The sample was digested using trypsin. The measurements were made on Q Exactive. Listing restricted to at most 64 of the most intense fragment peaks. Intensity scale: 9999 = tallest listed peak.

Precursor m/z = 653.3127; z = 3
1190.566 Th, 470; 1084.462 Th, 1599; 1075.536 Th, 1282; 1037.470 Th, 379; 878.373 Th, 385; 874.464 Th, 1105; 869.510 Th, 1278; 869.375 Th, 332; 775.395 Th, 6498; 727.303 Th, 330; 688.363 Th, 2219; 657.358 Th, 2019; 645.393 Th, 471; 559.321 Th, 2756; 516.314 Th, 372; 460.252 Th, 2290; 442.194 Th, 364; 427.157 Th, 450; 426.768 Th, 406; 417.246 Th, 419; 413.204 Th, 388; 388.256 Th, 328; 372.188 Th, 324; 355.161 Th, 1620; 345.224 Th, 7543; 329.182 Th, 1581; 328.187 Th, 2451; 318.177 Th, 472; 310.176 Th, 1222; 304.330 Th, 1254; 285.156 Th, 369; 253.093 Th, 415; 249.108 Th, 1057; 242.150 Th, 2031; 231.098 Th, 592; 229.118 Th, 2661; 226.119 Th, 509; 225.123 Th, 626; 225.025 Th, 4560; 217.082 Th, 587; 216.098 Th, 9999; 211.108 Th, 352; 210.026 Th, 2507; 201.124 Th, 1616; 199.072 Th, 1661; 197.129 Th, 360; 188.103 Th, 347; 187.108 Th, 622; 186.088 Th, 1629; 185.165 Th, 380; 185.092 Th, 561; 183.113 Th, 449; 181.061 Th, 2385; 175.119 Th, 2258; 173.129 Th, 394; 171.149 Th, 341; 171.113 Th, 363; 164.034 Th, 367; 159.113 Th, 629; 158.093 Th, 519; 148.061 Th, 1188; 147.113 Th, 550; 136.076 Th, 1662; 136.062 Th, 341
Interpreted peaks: 158.09 = y1-NH3, 159.11 = int. VS-CO, 171.11 = int. GL, 175.12 = y1, 187.11 = int. VS, 188.10 = a2, 199.07 = b2-NH3, 201.12 = int. EV-CO, 211.11 = int. EV-H2O, 216.10 = b2, 217.08 = int. SE, 229.12 = int. EV, 242.15 = int. QL, 253.09 = int. HD, 329.18 = b3, 345.22 = y3, 427.16 = int. SSHD, 460.25 = y4, 559.32 = y5, 688.36 = y6, 775.40 = y7, 874.46 = y8, 1075.54 = y10, 1084.46 = b10, 1190.57 = y11
Plausible peptides: {"SQLQSSHDSNVSEVDGLR": "99%"}
PTMs: none | Elemental formula: C78H128N26O33 | Precursor error: +1.3 ppm | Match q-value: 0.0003 | Peptide ends: one end was not made by the enzyme | Residues the ladder does not order: S1-Q2, Q4-H7, S9-N10, G16-L17